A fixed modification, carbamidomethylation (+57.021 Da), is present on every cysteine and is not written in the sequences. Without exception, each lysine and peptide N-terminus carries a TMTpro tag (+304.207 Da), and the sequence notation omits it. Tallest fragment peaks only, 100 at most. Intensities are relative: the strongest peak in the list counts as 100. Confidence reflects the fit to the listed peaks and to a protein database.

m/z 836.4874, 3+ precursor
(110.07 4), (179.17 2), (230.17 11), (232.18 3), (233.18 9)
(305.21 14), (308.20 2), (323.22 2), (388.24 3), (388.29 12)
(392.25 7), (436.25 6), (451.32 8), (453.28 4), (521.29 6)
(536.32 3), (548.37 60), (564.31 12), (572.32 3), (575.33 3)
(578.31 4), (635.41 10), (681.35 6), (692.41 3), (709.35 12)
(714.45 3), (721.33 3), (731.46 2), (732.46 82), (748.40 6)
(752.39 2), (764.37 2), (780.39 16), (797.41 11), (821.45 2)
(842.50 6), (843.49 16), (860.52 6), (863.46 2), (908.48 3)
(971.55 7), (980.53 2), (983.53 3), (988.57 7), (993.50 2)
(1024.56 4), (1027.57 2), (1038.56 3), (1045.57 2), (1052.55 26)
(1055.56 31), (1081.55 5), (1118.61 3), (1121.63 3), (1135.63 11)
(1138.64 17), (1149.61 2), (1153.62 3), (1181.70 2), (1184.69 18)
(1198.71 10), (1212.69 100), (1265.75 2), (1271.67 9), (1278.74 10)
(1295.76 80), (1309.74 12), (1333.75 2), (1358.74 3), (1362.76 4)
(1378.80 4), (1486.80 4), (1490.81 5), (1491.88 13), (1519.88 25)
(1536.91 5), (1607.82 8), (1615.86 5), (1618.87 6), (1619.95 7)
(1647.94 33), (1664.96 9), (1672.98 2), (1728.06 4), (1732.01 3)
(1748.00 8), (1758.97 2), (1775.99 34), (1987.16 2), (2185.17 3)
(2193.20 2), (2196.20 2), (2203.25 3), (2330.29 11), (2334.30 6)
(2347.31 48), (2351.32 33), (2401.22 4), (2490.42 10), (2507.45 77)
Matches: {"SEGMAKPPLQQPSPK": "99%"}
Modified residues: only the fixed ones
Calculated mass: 2506.4399 Da
Intensity explained: 64%
Cleavages seen: 13 of 14
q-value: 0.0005
Protein: Protein piccolo (Pclo, Q9JKS6)
Residues: 199-213
Protein's organism: Rattus norvegicus
Precursor neutral mass: 2506.440 Da
Peaks accounted for: 305.21 cleaved tag, 308.20 internal PPL, 392.25 b(1), 436.25 internal PPLQ, 451.32 y(1), 521.29 b(2), 548.37 y(2), 564.31 internal PPLQQ, 578.31 b(3), 635.41 y(3), 681.35 a(4), 692.41 internal GMAK, 709.35 b(4), 714.45 y(4)-H2O, 732.46 y(4), 752.39 a(5), 780.39 b(5), 842.50 y(5)-H2O, 843.49 y(5)-NH3, 860.52 y(5), 971.55 y(6)-NH3, 988.57 y(6), 1184.69 a(6), 1198.71 y(8), 1212.69 b(6), 1278.74 y(9)-NH3, 1295.76 y(9), 1309.74 b(7), 1491.88 a(9), 1519.88 b(9), 1619.95 a(10), 1647.94 b(10), 1728.06 y(10), 1748.00 a(11), 1758.97 b(11)-NH3, 1775.99 b(11), 1987.16 y(13), 2507.45 prec

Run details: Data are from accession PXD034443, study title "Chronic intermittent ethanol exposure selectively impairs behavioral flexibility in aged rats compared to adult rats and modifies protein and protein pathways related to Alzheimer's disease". Material from Rattus norvegicus was analysed. Conditions of this sample: material: hippocampus; time: aged (70 weeks old at start); tmt mix: ethanol gavage and water gavage rats; fraction: 10. Digest: trypsin. Spectra from Q Exactive HF.